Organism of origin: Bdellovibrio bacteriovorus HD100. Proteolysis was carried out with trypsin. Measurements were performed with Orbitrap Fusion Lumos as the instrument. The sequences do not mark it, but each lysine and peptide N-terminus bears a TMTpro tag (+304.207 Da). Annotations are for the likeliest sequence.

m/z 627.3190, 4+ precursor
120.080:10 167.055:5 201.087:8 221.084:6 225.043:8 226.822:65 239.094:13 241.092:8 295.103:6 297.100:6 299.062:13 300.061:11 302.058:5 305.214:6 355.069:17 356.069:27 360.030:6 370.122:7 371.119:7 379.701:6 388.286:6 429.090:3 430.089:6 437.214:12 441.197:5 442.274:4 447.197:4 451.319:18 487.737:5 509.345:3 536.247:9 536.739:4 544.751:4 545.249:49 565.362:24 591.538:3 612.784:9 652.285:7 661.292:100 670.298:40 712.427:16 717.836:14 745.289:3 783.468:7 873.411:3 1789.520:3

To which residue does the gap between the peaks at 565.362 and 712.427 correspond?
Here the gap is 147.065, a match for phenylalanine (F) with its residue mass of 147.068.

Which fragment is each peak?
451.319 = y1+, 565.362 = y2+, 712.427 = y3+, 783.468 = y4+, 442.274 = b1+, 379.701 = b4++, 873.411 = b5+, 437.214 = b5++, 487.737 = b6++, 545.249 = b7++, 670.298 = b9++, 536.247 = b7-H2O++, 536.739 = b7-NH3++, 661.292 = b9-H2O++, 717.836 = b10-H2O++, 201.087 = int(AE), 120.080 = immonium F, 305.214 = cleaved tag

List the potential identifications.
HMNADTDYSIAEAAFNK
Estimated confidence: very high, 99%